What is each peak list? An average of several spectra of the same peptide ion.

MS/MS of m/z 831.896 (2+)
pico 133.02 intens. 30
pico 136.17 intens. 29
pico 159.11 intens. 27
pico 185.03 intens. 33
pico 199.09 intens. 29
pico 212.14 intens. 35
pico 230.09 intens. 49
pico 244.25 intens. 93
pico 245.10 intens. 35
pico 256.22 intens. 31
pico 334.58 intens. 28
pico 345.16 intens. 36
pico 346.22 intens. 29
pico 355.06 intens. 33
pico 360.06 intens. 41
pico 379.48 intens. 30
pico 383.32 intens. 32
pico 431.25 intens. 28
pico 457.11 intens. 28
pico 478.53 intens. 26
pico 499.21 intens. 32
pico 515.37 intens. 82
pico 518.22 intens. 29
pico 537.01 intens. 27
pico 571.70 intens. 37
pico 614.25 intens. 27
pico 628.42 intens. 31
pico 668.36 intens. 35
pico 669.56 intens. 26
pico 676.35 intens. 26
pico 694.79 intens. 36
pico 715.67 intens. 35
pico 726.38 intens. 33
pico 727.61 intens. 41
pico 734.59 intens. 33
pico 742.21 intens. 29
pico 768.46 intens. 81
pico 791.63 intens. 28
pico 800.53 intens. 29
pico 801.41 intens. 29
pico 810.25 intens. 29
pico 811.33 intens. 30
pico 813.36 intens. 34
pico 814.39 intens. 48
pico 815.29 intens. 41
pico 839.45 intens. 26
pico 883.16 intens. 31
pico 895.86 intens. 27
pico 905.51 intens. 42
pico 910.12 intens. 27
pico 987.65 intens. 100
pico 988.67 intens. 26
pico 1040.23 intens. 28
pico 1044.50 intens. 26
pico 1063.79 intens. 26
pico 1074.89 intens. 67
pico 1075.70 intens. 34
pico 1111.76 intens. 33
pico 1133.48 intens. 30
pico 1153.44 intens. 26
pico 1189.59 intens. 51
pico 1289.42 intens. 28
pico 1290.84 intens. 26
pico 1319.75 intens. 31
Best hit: DNDEDSPVYIATVPK
Assignment confidence: 0.99
Modified residues: none
Chemical formula: C72H111N17O28
Intensity explained: 27%
Order not shown by the fragments: D1-N2, D5-S6, P7-V8, A11-V13, P14-K15
Matched peaks: 136.17 = immonium Y, 212.14 = b2-H2O, 230.09 = b2, 244.25 = y2, 345.16 = b3, 457.11 = b4-NH3, 515.37 = y5, 628.42 = y6, 676.35 = b6, 791.63 = y7, 987.65 = y9, 988.67 = y9 isotope, 1189.59 = y11

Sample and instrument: The sample was prepared from Escherichia coli. Ion dissociation was performed by HCD. The fragment scans are low resolution (about ±0.5 m/z).